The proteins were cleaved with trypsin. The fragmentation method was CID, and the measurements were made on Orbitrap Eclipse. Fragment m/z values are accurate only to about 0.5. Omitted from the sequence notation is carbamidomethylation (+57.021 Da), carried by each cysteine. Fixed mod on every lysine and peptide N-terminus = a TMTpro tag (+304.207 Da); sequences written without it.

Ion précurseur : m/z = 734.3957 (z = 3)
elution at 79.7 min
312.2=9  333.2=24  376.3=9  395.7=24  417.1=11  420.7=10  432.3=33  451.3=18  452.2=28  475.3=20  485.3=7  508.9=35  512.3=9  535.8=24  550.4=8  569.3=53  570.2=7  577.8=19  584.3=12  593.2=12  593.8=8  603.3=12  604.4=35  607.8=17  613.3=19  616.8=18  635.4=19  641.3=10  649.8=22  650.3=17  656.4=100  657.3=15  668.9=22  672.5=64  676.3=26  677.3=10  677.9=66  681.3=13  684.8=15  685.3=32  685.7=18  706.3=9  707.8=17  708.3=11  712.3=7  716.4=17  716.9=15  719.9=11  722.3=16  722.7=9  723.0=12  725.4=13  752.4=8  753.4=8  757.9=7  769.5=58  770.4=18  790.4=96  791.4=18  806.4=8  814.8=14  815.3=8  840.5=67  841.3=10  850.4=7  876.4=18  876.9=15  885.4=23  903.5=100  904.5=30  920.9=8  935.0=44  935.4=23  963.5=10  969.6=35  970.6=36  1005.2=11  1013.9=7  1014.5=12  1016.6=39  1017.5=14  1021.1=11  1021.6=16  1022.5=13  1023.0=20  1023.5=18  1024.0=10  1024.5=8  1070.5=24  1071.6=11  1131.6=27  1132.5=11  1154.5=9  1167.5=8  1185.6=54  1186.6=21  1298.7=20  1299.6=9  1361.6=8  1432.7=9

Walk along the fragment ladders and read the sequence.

The precursor is at m/z 734.3957, its charge is 3+, and its neutral mass is 2200.165 Da.

Starting from water plus a proton (19.018), the y series reads from the C-terminus:
y 333.2: +314.2 = possibly Q + W (order not shown)
y 432.3: +99.1 = V
y 569.3: +137.0 = H
y 656.4: +87.1 = S
y 769.5: +113.1 = L/I
y 840.5: +71.0 = A
y 969.6: +129.1 = E
y 1070.5: +100.9 = T
y 1185.6: +115.1 = D
y 1298.7: +113.1 = L/I
From the final y ion to the full peptide (MH+): 902.5 = a gap of unknown composition

b ions: N-terminus first, starting mass one proton (1.007):
b1 376.3: +375.3 = A with the terminal +304.21
b2 475.3: +99.0 = V
b3 604.4: +129.1 = E
b 790.4: +186.0 = possibly W, or A + D, or E + G, or S + V (order not shown)
b 903.5: +113.1 = L/I
b 1016.6: +113.1 = L/I
b 1131.6: +115.0 = D
b 1432.7: +301.1 = possibly D + W (order not shown)

So far the sequence reads AVE[186.0 Da]LLDTEALSHV[314.2 Da], with masses in place of the unread parts. L stands for leucine or isoleucine, which have the same mass.

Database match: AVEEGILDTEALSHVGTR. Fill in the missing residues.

The gap of 186.0 is EG, calculated 186.064.
The gap of 314.2 is GTR, calculated 314.170.
Its calculated mass is 2200.166 Da, and the precursor gives 2200.165.

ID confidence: almost certain
Explained peaks: y3 at 333.2, b1 at 376.3, y8^2+ at 420.7, y4 at 432.3, b2 at 475.3, y9^2+ at 485.3, b7^2+ at 508.9, y10^2+ at 535.8, y5 at 569.3, y5 isotope at 570.2, y11^2+ at 593.2, b3 at 604.4, b9^2+ at 616.8, y12^2+ at 649.8, y6 at 656.4, y6 isotope at 657.3, b10-18^2+ at 672.5, b10^2+ at 681.3, y13^2+ at 706.3, b11^2+ at 716.9, y7-17 at 752.4, y7 at 769.5, y7 isotope at 770.4, b5 at 790.4, b5 isotope at 791.4, y8 at 840.5, y8 isotope at 841.3, b14^2+ or b6-18 at 885.4, b6 at 903.5, b6 isotope at 904.5, b15^2+ at 935.0, b16^2+ at 963.5, y9 at 969.6, b17-18^2+ at 1005.2, b17^2+ at 1013.9, b7 at 1016.6, b7 isotope at 1017.5, y10 at 1070.5, y10 isotope at 1071.6, b8 at 1131.6, b8 isotope at 1132.5, y11-18 at 1167.5, y11 at 1185.6, y11 isotope at 1186.6, y12 at 1298.7, y12 isotope at 1299.6, b11 at 1432.7